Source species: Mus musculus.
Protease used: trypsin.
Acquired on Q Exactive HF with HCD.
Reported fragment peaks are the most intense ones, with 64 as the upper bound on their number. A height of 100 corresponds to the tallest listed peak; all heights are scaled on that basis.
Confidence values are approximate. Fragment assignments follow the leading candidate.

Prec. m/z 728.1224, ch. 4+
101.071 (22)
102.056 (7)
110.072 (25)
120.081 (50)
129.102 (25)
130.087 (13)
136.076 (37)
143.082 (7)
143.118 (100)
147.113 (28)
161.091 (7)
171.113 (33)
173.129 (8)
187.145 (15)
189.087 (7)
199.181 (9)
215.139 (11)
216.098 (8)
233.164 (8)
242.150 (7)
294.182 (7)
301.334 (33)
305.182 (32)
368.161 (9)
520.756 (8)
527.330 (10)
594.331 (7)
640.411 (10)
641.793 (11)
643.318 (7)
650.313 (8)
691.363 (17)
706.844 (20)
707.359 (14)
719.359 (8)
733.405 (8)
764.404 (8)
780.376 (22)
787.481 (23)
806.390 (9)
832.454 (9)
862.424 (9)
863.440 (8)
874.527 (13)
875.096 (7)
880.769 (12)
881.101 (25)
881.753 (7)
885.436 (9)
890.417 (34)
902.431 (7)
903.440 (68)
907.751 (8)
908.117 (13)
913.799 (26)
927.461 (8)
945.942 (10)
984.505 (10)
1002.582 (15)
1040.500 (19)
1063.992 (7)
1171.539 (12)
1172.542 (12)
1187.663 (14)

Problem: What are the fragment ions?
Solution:
147.11 → y_1+ +K
305.18 → y_3+ +GT
691.36 → y_7+
806.39 → y_8+ +D
903.44 → y_9+ +P
1040.50 → y_10+ +H
520.76 → y_10++
1171.54 → y_11+ +M
650.31 → y_12++ +Q
706.84 → y_13++ +L
780.38 → y_14++ +F
890.42 → y_16++ +GY
880.77 → y_23+++
913.80 → y_24+++ +V
171.11 → b_2+ +GI
527.33 → b_5+ +VTR
640.41 → b_6+ +L
787.48 → b_7+ +F
1002.58 → b_9+ +SQ
1187.66 → b_11+ +QG
594.33 → b_11++
129.10 → y_1-H2O+
130.09 → y_1-NH3+
885.44 → y_9-H2O+
641.79 → y_12-NH3++
945.94 → y_17-NH3++
143.12 → a_2+
187.15 → int(TI-CO)
215.14 → int(TI)
216.10 → int(SQ)
242.15 → int(LQ)
368.16 → int(GYF)
101.07 → immonium Q
110.07 → immonium H
120.08 → immonium F
136.08 → immonium Y
881.10 → y_23+++ iso1
1172.54 → y_11+ iso1

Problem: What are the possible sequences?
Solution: GIVTRLFSQQGYFLQMHPDGTIDGTK
Assignment confidence: 99%
Also possible: nothing close

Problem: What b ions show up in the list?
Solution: b2, b5, b6, b7, b9 and b11.

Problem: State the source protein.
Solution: Fibroblast growth factor 12 (Fgf12, P61329), residues 72 to 97.

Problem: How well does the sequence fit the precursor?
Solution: The calculated m/z equals 728.1208; accordingly, the error equals +2.2 ppm.